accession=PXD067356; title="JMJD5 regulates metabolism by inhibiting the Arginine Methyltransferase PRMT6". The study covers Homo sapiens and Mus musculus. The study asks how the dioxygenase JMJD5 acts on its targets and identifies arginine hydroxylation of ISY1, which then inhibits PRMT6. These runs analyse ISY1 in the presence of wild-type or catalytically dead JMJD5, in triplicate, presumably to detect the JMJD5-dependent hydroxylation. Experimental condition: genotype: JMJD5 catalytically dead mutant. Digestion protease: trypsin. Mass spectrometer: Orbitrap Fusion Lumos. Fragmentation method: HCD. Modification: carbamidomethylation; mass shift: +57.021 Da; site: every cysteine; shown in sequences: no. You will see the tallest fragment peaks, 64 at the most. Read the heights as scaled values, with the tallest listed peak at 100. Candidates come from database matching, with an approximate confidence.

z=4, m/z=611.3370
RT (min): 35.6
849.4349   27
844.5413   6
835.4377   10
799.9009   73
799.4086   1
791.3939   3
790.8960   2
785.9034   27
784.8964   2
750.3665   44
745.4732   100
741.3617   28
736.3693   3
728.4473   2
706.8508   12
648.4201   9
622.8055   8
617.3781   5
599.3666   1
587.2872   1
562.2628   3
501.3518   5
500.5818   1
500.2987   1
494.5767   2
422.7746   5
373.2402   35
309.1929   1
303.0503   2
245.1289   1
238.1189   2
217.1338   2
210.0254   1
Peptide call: REFEPASAREAPASVVPFVRVK
ID confidence: 90%
Share of listed intensity explained: 87%; Cleavages seen: 9 of 21; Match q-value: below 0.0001; From protein: Ubiquitin carboxyl-terminal hydrolase 39 (USP39, Q53GS9); Residues: 52-73; Species: Homo sapiens; Observed mass: 2441.319 Da; Residues the ladder does not order: R1-E4, P5-E10, P12-A13, V19-K22
Peak identities: PF-CO internal = 217.1338; PF internal = 245.1289; y6^2 = 373.2402; y7^2 = 422.7746; PFVR internal = 500.2987; b14^3 = 500.5818; y4 = 501.3518; b4 = 562.2628; b10^2 = 587.2872; PFVRV internal = 599.3666; b11^2 = 622.8055; y5 = 648.4201; b13^2 = 706.8508; y6-NH3 = 728.4473; b14-H2O^2 = 741.3617; y6 = 745.4732; b14^2 = 750.3665; b15-H2O^2 = 790.8960; b15-NH3^2 = 791.3939; b15^2 = 799.9009; y7 = 844.5413; b16^2 = 849.4349